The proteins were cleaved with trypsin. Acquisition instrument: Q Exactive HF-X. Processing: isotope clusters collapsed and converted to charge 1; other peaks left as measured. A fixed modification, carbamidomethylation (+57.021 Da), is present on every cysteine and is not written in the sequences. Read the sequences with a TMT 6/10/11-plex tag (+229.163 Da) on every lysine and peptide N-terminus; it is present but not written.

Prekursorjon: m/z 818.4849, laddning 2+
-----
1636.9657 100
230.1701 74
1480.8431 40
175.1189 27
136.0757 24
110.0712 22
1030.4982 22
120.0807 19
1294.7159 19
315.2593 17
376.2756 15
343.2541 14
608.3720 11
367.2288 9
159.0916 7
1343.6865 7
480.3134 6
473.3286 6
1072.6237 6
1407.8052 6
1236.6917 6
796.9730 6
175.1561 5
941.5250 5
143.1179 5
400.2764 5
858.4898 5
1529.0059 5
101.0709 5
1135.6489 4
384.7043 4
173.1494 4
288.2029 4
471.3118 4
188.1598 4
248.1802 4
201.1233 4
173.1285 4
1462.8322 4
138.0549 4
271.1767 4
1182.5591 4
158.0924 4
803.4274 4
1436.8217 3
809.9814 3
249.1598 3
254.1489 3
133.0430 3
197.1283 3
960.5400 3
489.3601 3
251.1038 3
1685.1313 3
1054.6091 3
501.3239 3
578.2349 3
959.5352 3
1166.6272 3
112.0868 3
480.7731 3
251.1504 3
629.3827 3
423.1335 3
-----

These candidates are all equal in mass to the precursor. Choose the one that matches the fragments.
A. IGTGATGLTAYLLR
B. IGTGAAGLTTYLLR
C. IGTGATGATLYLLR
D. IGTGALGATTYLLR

It's C: IGTGATGATLYLLR. b and y ions that find a matching peak: 9 for A, 9 for B, 11 for C and 9 for D.

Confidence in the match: very strong, 99%
Annotation: imm. R-NH3 = 112.0868, imm. Y = 136.0757, y1-NH3 = 158.0924, y1 = 175.1189, whole tag = 230.1701, y2-NH3 = 271.1767, y2 = 288.2029, a1 = 315.2593, b1 = 343.2541, b2 = 400.2764, a3 = 473.3286, b3 = 501.3239, b5 = 629.3827, b8 = 858.4898, b9-H2O = 941.5250, b9 = 959.5352, b9 isotope = 960.5400, b10-H2O = 1054.6091, b10 = 1072.6237, y11 = 1135.6489, y12 = 1236.6917